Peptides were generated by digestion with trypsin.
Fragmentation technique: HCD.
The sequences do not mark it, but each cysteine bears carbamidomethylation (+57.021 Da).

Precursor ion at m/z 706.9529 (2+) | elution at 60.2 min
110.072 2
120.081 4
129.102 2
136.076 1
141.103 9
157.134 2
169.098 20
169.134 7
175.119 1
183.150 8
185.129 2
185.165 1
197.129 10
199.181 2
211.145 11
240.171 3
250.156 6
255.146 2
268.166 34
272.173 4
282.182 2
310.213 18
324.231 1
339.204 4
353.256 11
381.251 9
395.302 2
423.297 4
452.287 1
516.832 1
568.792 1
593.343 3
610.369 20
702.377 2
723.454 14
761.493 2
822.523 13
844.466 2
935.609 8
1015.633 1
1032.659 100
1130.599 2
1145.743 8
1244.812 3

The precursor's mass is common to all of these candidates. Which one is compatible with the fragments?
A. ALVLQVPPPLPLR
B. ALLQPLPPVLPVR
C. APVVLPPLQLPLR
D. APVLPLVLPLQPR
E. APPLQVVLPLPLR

APVLPLVLPLQPR (D). b and y ions matched in the spectrum: 2 for A, 2 for B, 5 for C, 13 for D and 3 for E.

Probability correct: 99%
What each peak is: 141.103 is a2 | 169.098 is b2 | 169.134 is int(PV-CO) | 175.119 is y1 | 183.150 is int(LP-CO) | 197.129 is int(PV) | 211.145 is int(LP) | 240.171 is a3 | 250.156 is b3-H2O | 255.146 is y2-NH3 | 268.166 is b3 | 272.173 is y2 | 310.213 is int(PVL) | 324.231 is int(LPL) | 339.204 is int(PLQ) | 353.256 is a4 | 381.251 is b4 | 423.297 is int(VLPL) | 452.287 is int(LPLQ) | 516.832 is y9(2+) | 593.343 is y5-NH3 | 610.369 is y5 | 723.454 is y6 | 822.523 is y7 | 935.609 is y8 | 1015.633 is y9-NH3 | 1032.659 is y9 | 1145.743 is y10 | 1244.812 is y11